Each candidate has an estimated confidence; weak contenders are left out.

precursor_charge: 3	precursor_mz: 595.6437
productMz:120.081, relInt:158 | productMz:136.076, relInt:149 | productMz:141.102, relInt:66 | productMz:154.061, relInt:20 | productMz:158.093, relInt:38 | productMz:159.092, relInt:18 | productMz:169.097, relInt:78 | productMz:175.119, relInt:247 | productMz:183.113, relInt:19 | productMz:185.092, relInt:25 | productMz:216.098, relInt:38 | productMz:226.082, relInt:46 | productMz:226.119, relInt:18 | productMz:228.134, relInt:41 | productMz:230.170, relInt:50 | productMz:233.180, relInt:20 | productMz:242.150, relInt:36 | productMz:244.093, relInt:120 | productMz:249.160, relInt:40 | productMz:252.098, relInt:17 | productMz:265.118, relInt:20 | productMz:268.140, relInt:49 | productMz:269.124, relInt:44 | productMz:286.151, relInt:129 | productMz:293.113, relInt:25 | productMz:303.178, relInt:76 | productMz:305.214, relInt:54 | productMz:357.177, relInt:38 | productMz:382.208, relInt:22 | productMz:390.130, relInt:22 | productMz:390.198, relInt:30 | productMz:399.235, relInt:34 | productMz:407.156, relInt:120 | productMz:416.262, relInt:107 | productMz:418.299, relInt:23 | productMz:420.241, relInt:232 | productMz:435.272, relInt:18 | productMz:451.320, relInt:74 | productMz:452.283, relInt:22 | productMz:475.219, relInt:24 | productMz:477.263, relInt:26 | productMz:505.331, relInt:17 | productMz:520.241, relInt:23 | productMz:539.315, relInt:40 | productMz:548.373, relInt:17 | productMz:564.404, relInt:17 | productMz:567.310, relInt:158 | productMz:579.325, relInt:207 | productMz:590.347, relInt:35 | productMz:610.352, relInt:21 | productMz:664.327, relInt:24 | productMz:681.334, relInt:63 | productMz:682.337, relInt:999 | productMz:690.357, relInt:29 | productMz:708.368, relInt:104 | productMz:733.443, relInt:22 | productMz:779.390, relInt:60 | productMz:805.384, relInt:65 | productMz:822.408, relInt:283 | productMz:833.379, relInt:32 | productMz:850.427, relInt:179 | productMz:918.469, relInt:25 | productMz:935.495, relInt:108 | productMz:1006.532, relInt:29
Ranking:
* [TMTpro]-DFDPAINEYIQR (99%)
Elemental formula: C74[13C]7H122N18[15N]2O25
Precursor mass error: +1.5 ppm
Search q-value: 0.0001
From protein: Fructose-1,6-bisphosphatase 1 (Fbp1, P19112)
Organism: Rattus norvegicus
Neutral mass: 1783.909 Da
Explained peaks: 175.12 = y1+; 303.18 = y2+; 416.26 = y3+; 579.33 = y4+; 708.37 = y5+; 822.41 = y6+; 935.50 = y7+; 1006.53 = y8+; 420.24 = b1+; 567.31 = b2+; 682.34 = b3+; 779.39 = b4+; 850.43 = b5+; 158.09 = y1-NH3+; 286.15 = y2-NH3+; 399.24 = y3-NH3+; 690.36 = y5-H2O+; 805.38 = y6-NH3+; 918.47 = y7-NH3+; 664.33 = b3-H2O+; 539.32 = a2+; 141.10 = int. PA-CO; 169.10 = int. PA; 216.10 = int. NE-CO; 226.08 = int. NE-H2O; 228.13 = int. IN; 242.15 = int. IQ; 244.09 = int. NE; 265.12 = int. EY-CO; 293.11 = int. EY; 357.18 = int. INE; 407.16 = int. NEY; 520.24 = int. INEY; 120.08 = immonium F; 136.08 = immonium Y; 305.21 = intact tag

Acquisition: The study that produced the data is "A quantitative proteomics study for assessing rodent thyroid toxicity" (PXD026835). Sample from Rattus norvegicus. The sample: strain: Wistar (RjHan:WI), male; material: liver; fraction: 2. Proteins were digested with trypsin. Instrument used: Q Exactive HF. Fragmentation used: HCD.